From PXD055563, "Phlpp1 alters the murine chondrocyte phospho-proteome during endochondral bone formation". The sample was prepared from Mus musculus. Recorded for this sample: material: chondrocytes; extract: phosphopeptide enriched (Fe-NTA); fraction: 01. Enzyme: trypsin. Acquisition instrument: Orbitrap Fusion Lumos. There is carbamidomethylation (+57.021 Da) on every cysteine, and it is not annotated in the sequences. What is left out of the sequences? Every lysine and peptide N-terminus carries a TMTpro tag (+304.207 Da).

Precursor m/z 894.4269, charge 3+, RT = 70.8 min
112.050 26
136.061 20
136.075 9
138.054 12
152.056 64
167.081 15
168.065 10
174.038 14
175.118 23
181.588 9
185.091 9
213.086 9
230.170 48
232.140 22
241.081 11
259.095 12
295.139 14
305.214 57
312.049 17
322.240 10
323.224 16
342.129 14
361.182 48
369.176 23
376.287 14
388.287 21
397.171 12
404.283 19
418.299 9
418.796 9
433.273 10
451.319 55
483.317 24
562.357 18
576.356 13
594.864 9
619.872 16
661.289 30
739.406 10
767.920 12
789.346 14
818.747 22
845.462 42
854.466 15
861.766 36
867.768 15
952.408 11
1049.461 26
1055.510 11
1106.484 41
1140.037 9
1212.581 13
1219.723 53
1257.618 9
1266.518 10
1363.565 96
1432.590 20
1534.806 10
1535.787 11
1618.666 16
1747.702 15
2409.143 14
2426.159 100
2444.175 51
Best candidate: VKEWS[Phospho]PCGPYQGQDEGR
Posterior probability: 99%
Mods: phosphorylation on S5
Molecular formula: C101[13C]14H176N27[15N]4O38PS
Theoretical neutral mass: 2680.2602 Da
Precursor mass error: -0.5 ppm
Bond coverage: 14 of 16
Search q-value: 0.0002
Source protein: Sterile alpha motif domain-containing protein 1 (Samd1, D3YXK1)
Observed mass: 2680.259 Da
Assignments: 175.118 (y1), 232.140 (y2), 361.182 (y3), 661.289 (y6), 789.346 (y7), 952.408 (y8), 1049.461 (y9), 1106.484 (y10), 1266.518 (y11), 1363.565 (y12), 404.283 (b1), 418.796 (b2²⁺), 483.317 (b3²⁺), 576.356 (b4²⁺), 1432.590 (y13-H3PO4), 1618.666 (y14-H3PO4), 1747.702 (y15-H3PO4), 739.406 (b7-H3PO4²⁺), 767.920 (b8-H3PO4²⁺), 376.287 (a1), 861.766 (parent-H3PO4³⁺), 136.075 (Y immonium), 305.214 (tag ion)